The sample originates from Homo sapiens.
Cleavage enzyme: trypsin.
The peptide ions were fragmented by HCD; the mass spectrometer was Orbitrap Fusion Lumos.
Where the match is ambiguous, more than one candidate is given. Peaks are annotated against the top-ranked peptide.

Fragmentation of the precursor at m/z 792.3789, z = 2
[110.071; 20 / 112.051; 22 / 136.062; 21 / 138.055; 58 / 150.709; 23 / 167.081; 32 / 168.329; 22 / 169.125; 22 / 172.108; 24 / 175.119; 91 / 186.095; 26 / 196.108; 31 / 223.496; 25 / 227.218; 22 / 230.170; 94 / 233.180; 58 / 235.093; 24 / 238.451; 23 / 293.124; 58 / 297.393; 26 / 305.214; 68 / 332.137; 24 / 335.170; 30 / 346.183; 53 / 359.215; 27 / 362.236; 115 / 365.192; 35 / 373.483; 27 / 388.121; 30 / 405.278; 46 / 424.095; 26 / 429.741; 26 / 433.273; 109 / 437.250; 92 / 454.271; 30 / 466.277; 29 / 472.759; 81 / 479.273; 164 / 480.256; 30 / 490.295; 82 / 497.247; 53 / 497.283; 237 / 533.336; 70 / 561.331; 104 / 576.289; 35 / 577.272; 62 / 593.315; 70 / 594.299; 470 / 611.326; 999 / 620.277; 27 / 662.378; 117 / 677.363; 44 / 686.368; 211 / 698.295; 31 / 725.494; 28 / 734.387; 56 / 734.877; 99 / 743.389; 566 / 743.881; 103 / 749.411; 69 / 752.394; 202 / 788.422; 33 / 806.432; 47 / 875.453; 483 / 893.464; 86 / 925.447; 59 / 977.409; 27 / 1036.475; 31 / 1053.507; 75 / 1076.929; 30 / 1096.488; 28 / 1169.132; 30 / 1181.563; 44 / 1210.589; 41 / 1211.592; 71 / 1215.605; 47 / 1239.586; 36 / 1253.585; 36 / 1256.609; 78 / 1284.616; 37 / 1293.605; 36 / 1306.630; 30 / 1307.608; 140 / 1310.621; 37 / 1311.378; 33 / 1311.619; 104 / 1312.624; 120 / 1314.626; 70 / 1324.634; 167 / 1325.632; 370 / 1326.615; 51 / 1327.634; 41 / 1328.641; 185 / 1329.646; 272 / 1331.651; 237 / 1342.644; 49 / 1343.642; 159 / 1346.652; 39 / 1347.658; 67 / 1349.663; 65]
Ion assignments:
346.183 → y3 +GRN
611.326 → y6 +PPA
362.236 → b1 +[TMTpro]-G
433.273 → b2 +A
490.295 → b3 +G
561.331 → b4 +A
662.378 → b5 +T
749.411 → b6 +S
806.432 → b7 +G
497.247 → y5-17
594.299 → y6-17
925.447 → y10-98
1053.507 → y12-98
788.422 → b7-18
875.453 → b8-98
677.363 → b13-98^2
405.278 → a2
533.336 → a4
743.389 → prec-98^2
479.273 → int PPAGR
305.214 → intact tag
Hits:
#1 [TMTpro]-GAGATSGS[Phospho]PPAGRN [99%]
Formula: C55[13C]7H104N19[15N]2O25P
Calculated mass: 1582.7425 Da
Matched intensity: 42%
Source protein: Methylated-DNA--protein-cysteine methyltransferase (MGMT, P16455)
Residues: 194-207
Neutral mass: 1582.743 Da